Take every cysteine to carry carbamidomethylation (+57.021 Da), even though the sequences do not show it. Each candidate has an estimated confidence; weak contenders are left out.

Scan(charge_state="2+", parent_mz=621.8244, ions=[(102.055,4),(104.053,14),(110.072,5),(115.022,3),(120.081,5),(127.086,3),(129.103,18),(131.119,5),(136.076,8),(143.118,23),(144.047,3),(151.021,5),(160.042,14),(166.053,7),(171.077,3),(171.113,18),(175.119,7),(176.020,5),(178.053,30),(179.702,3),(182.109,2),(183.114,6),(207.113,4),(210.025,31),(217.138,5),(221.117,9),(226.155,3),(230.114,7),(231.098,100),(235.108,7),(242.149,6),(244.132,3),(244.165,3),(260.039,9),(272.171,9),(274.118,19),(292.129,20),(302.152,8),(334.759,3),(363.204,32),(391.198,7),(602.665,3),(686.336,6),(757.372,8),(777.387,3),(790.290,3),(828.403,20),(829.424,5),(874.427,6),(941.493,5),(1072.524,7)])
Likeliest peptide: AVMLAANHYPR
Posterior probability: 99%
Mass error: +0.3 ppm
Bond coverage: 7 of 10
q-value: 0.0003
Residues whose order the peaks leave open: A1-V2, N7-Y9
Interpreted peaks: 104.053 -> imm M, 110.072 -> imm H, 136.076 -> imm Y, 143.118 -> a2+, 171.113 -> b2+, 175.119 -> y1+, 272.171 -> y2+, 302.152 -> b3+, 686.336 -> y5+, 757.372 -> y6+, 828.403 -> y7+, 941.493 -> y8+, 1072.524 -> y9+

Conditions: Proteolytic enzyme: trypsin. MS instrument: Orbitrap Fusion. Processing: isotope clusters collapsed and converted to charge 1; other peaks left as measured.